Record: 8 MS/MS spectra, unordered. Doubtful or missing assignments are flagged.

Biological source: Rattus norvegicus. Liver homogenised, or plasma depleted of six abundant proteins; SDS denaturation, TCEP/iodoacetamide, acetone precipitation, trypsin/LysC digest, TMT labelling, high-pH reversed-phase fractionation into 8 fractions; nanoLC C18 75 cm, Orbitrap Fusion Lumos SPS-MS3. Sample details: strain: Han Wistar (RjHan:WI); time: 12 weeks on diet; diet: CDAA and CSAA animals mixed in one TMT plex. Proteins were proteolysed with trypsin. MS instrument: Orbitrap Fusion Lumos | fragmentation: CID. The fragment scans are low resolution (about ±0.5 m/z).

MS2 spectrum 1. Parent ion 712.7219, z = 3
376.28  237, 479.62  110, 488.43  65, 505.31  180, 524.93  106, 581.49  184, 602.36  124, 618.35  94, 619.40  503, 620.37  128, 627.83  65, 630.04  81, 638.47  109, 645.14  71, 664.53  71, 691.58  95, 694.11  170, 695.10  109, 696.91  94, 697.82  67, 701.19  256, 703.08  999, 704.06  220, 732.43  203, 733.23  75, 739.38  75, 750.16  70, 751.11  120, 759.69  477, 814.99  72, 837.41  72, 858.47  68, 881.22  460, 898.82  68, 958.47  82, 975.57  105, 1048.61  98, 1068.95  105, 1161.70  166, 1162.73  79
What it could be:
* [TMT6plex]-QLFSDK[Succinyl]LNEINEK[TMT6plex], strong
PTMs: a TMT 6/10/11-plex tag on the N-terminus, succinylation on K6 and a TMT 6/10/11-plex tag on K13 | Bonds covered: 8 of 12 | Residues whose order the peaks leave open: Q1-F3, S4-K6
What each peak is: y1 376.28, y2 505.31, b6^2 524.93, b7^2 581.49, y3-17 602.36, b3 618.35, y3 619.40, y3 iso1 620.37, b8^2 638.47, b9-18^2 694.11, b9^2 703.08, y4 732.43, b10^2 or y10^2 759.69, b12^2 881.22, y6 975.57, b6 1048.61, b7 1161.70, b7 iso1 1162.73

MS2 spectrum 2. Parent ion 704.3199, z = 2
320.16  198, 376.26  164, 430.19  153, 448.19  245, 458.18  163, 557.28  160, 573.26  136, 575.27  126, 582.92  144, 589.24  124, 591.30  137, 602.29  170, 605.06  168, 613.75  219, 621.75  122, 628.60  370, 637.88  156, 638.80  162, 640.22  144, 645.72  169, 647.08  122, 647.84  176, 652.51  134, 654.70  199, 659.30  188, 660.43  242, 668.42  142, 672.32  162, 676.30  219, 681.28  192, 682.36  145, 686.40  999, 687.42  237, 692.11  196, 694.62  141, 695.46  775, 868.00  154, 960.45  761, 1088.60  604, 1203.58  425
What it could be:
* [TMT6plex]-EGGWDSVQDW, weak
What each peak is: y2 320.16, y3-18 430.19, y3 448.19, b4 659.30, precursor-18^2 695.46, b7 960.45, b8 1088.60, b9 1203.58

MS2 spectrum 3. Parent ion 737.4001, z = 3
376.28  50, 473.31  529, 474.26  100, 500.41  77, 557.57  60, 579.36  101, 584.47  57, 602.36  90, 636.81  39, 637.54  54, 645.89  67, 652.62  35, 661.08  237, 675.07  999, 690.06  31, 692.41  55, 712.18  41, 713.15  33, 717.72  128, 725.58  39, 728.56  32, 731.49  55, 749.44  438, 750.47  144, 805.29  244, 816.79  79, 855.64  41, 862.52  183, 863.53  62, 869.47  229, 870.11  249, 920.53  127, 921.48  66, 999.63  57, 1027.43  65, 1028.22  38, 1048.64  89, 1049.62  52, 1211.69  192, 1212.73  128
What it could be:
* [TMT6plex]-AYDILDQYHIFEPK[TMT6plex], very strong
PTMs: a TMT 6/10/11-plex tag on the N-terminus and a TMT 6/10/11-plex tag on K14 | Bonds covered: 10 of 13 | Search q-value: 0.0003 | Peptide ends: one end was not made by the enzyme | Residues whose order the peaks leave open: A1-D3, L5-D6
What each peak is: y1 376.28, y2 473.31, y2 iso1 474.26, y6^2 500.41, b3 579.36, y3-18 584.47, y3 602.36, y8^2 645.89, b9^2 675.07, b4 692.41, y4 749.44, y4 iso1 750.47, b11^2 or b5 805.29, y5 862.52, y5 iso1 863.53, b12^2 869.47, b6 920.53, b6 iso1 921.48, y6 999.63, b7 1048.64, b7 iso1 1049.62, b8 1211.69, b8 iso1 1212.73

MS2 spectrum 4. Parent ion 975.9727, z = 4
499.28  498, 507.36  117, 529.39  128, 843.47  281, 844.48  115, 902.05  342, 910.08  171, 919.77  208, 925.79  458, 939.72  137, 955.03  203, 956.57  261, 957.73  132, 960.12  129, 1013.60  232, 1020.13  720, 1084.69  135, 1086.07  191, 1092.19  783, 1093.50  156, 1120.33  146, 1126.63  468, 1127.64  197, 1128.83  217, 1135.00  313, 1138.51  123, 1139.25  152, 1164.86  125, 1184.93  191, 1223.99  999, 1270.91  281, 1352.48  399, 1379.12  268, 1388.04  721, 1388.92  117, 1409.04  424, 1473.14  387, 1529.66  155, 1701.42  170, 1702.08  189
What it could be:
* [TMT6plex]-QGNPNSEGLPYWPVFDHDEQ[Deamidated]YLQLDTQPAVGR, weak
* [TMT6plex]-QGNPNSEGLPYWPVFDHDEQYLQLDTQPAVGR via the M+1 peak, very weak
* [TMT6plex]-QGNPN[Deamidated]SEGLPYWPVFDHDEQYLQLDTQPAVGR, very weak
What each peak is (best match): y5 499.28, b8^2 507.36, b3 529.39, y8 843.47, y8 iso1 844.48, y23^3 925.79, y9 or b7 956.57, b8 1013.60, y10 or b17^2 1084.69, b9 1126.63, b9 iso1 1127.64, b21^2 1352.48, y23^2 1388.04, b22^2 1409.04, y25^2 or b23^2 1473.14, b24^2 1529.66, b27^2 1702.08

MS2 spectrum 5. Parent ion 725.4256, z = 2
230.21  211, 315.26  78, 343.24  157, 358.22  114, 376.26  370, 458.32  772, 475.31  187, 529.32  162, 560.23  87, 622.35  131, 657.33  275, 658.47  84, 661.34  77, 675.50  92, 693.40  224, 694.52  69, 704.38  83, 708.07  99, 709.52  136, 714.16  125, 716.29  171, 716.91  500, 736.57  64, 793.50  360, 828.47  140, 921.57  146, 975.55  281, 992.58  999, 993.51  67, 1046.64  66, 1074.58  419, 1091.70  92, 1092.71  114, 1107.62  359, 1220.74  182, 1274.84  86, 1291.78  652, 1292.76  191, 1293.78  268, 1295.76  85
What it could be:
* [TMT6plex]-LDAQGNFVK[TMT6plex], very strong
PTMs: a TMT 6/10/11-plex tag on the N-terminus and a TMT 6/10/11-plex tag on K9 | Bonds covered: 8 of 8 | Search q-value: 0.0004 | Peptide ends: one end was not made by the enzyme | Residues whose order the peaks leave open: none
What each peak is: a1 315.26, b1 343.24, y1-18 358.22, y1 376.26, b2 458.32, y2 475.31, b3 529.32, y3 622.35, b4 657.33, b4 iso1 658.47, precursor-18^2 716.91, y4 736.57, y5 793.50, b6 828.47, y6 921.57, b7 975.55, y7 992.58, y7 iso1 993.51, a8 1046.64, b8 1074.58, y8 1107.62

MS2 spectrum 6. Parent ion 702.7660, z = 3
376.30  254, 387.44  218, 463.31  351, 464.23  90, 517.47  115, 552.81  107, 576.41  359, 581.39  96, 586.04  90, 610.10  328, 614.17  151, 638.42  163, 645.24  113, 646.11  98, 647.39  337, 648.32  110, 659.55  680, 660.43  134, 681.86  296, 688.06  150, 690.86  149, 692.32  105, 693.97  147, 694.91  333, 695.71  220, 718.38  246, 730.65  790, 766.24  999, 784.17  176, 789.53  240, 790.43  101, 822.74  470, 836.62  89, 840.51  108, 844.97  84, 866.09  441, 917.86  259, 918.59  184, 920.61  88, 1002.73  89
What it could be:
* [TMT6plex]-AK[TMT6plex]DFLAGGVAAAISK[TMT6plex], very strong
PTMs: a TMT 6/10/11-plex tag on the N-terminus, a TMT 6/10/11-plex tag on K2 and a TMT 6/10/11-plex tag on K15 | Bonds covered: 12 of 14 | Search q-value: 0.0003 | Peptide ends: one end was not made by the enzyme | Residues whose order the peaks leave open: A1-D3
What each peak is: y1 376.30, b3^2 387.44, y2 463.31, y2 iso1 464.23, b5^2 517.47, b6^2 552.81, y3 576.41, b7^2 581.39, b8^2 610.10, y4 647.39, y4 iso1 648.32, b9^2 659.55, b10^2 694.91, y5 718.38, b11^2 730.65, b12^2 766.24, y6 789.53, y6 iso1 790.43, b13^2 822.74, b14^2 866.09, b4 920.61, y9 1002.73

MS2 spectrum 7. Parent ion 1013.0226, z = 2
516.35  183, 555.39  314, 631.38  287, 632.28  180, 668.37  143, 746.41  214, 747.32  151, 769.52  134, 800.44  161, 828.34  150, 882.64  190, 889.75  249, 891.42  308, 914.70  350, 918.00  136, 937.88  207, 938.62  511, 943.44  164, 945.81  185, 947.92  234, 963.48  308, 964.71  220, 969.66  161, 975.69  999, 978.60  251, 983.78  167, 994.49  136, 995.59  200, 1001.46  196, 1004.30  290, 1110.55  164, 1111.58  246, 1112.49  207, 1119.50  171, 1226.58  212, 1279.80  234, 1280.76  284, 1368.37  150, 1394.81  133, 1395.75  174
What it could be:
* [TMT6plex]-IIVIMDSYDN[Deamidated]DLVER, very strong
PTMs: a TMT 6/10/11-plex tag on the N-terminus and deamidation on N10 | Bonds covered: 6 of 14 | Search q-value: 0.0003 | Residues whose order the peaks leave open: I1-V3, I4-M5, S7-D9, L12-R15
What each peak is: y4 516.35, b3 555.39, y5 631.38, y6 746.41, b6 914.70, precursor-18^2 1004.30, y9 1111.58, y9 iso1 1112.49, y10 1226.58, b9 1279.80, b10 1394.81

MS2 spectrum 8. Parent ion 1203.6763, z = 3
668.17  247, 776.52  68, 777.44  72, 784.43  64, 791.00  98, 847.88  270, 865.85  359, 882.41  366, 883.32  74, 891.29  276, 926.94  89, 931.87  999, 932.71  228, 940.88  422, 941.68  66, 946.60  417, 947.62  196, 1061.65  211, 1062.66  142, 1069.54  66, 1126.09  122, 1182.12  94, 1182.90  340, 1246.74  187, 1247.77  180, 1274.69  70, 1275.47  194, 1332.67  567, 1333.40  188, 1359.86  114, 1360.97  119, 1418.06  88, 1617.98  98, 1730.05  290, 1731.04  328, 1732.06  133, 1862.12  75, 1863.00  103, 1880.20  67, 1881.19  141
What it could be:
* [TMT6plex]-GLYGIK[TMT6plex]EDVFLSVPC[Carbamidomethyl]ILGQN[Deamidated]GISDVVK[TMT6plex], strong
PTMs: a TMT 6/10/11-plex tag on the N-terminus, a TMT 6/10/11-plex tag on K6, carbamidomethylation on C15, deamidation on N20 and a TMT 6/10/11-plex tag on K27 | Bonds covered: 12 of 26 | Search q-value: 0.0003 | Residues whose order the peaks leave open: G1-D8, V9-F10, P14-C15, G18-Q19, S23-K27
What each peak is: b8^2 668.17, y5 776.52, b10^2 791.00, b11^2 847.88, y14^2 865.85, b12^2 891.29, b13-18^2 931.87, b13^2 940.88, y7 946.60, y7 iso1 947.62, y8 1061.65, y8 iso1 1062.66, b15^2 1069.54, b16^2 1126.09, b17^2 1182.12, y10 1246.74, y10 iso1 1247.77, b19^2 1274.69, b20^2 1332.67, y11 1359.86, b21^2 1360.97, y14 1730.05, y14 iso1 1731.04, b13-18 1862.12, b13 1880.20